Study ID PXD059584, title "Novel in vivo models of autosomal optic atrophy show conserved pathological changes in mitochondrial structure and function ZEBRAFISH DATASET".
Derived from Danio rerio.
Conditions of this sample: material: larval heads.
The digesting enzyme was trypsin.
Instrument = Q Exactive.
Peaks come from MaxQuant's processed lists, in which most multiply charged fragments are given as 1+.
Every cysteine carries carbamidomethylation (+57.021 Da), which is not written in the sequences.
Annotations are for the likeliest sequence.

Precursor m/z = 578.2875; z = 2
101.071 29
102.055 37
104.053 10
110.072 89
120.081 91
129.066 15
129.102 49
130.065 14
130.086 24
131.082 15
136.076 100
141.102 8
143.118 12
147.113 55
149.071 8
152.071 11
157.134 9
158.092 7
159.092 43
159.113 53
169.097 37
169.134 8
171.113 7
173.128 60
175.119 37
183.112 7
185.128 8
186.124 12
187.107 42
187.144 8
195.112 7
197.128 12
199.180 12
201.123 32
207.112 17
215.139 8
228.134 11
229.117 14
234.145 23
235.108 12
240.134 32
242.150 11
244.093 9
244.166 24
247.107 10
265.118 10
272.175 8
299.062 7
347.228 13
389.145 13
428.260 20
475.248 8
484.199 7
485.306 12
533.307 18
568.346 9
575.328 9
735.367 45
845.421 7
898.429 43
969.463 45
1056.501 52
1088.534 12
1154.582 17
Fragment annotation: 147.113 = y1 | 234.145 = y2 | 347.228 = y3 | 533.307 = y4 | 735.367 = y6 | 898.429 = y7 | 969.463 = y8 | 1056.501 = y9 | 187.107 = b2 | 129.102 = y1-H2O | 130.086 = y1-NH3 | 169.097 = b2-H2O | 240.134 = b3-H2O | 159.113 = a2 | 173.128 = IS-CO internal | 183.112 = IS-H2O internal | 201.123 = IS internal | 207.112 = AY-CO internal | 235.108 = AY internal | 389.145 = SDW internal | 136.076 = imm. Y | 159.092 = imm. W
Best candidate: VSAYSDWISK (confident)
Molecular formula: C53H78N12O17
Explained intensity: 55%
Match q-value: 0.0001
Precursor neutral mass: 1154.560 Da
Order taken from the database: S5-D6